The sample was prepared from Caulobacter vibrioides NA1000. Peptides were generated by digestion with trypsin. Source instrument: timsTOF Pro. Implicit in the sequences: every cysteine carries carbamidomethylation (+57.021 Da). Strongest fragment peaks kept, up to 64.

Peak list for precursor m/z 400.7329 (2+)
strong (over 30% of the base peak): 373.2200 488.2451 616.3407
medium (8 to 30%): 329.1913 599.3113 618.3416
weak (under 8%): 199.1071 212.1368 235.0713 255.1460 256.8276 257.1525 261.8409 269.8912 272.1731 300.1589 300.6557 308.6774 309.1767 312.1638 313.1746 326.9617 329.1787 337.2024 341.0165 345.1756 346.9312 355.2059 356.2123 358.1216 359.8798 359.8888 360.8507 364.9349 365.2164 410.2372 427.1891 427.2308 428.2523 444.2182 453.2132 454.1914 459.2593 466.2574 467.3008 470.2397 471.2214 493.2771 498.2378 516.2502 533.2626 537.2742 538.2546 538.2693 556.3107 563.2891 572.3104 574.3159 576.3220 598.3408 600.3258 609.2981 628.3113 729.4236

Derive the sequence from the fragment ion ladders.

The precursor ion (m/z 400.7329, charge 2+) has a neutral mass of 799.451 Da.

Starting from water plus a proton (19.018), the y series reads from the C-terminus:
y2 272.1731: +253.1553 = tentatively P + R, order unknown
y3 373.2200: +101.0469 = T
y4 488.2451: +115.0251 = D
y5 616.3407: +128.0956 = K
y6 729.4236: +113.0829 = L/I
Step from the final y ion to the whole peptide (MH+): 71.03 = A

Together the steps give ALKDT(253.1553 Da), with each open stretch written as its mass. Read L as L or I.

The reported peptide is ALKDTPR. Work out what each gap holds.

PR weighs 253.154, for the gap of 253.1553.
Total: 799.455 Da calculated, 799.451 Da from the precursor.

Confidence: confident, 99%
Identified fragments: 488.2451 (y4), 616.3407 (y5), 373.2200 (y3), 599.3113 (y5-NH3), 471.2214 (y4-NH3), 272.1731 (y2), 729.4236 (y6), 255.1460 (y2-NH3), 470.2397 (y4-H2O), 365.2164 (y6(2+)), 428.2523 (b4), 345.1756 (int(KDT)), 308.6774 (y5(2+)), 300.1589 (y5-NH3(2+)), 598.3408 (y5-H2O), 410.2372 (b4-H2O), 356.2123 (y6-H2O(2+)), 355.2059 (y3-H2O), 199.1071 (int(TP))